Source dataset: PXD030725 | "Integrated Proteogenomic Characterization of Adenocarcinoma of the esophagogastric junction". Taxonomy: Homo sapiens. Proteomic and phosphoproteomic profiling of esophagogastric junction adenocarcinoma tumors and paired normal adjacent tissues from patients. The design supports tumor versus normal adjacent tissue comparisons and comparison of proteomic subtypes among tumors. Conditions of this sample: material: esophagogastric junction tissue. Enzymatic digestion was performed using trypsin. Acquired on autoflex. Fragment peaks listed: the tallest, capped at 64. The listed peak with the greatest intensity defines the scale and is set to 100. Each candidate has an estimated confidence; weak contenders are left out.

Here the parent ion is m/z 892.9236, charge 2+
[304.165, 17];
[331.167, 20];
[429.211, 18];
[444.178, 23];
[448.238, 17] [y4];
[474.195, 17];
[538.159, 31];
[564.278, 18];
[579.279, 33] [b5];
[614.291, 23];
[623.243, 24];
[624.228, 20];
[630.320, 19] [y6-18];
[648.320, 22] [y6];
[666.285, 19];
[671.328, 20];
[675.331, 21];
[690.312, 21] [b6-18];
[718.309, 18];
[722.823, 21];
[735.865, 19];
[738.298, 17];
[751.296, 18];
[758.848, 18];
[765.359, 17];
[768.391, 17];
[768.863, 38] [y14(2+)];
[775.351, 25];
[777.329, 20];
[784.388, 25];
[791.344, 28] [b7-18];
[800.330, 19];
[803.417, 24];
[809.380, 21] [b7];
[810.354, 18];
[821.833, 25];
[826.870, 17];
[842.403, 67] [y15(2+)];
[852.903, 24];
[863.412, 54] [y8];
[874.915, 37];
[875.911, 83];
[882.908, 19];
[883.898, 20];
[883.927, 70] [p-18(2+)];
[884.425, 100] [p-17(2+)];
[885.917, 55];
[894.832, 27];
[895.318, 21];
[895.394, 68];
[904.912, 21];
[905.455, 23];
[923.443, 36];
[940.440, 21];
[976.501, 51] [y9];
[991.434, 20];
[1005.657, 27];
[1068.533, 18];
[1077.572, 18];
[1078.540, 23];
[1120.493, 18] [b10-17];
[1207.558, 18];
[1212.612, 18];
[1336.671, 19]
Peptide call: TFTTQETITNAETAKE
Reliability: moderate
Measured neutral mass: 1783.833 Da